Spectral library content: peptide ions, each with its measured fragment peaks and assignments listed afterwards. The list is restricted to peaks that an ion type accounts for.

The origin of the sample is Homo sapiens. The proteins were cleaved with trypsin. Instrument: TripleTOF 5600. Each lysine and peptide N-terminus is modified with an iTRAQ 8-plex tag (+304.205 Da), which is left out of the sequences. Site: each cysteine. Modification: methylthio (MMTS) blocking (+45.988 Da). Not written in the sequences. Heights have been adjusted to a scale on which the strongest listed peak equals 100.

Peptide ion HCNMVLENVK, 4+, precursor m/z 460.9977
	110.072 [28] imm H
	221.640 [15] b1^2
	296.138 [8] b2^2
	305.212 [25] cleaved tag
	414.282 [8] a1
	418.678 [27] b4^2
	442.273 [32] b1
	445.265 [6] y5-NH3^2
	451.318 [100] y1
	468.218 [19] b5^2
	550.377 [5] y2
	664.433 [3] y3
	705.311 [83] b3
	836.344 [11] b4
	907.422 [10] a5
	935.427 [7] b5
Confidence: 0.99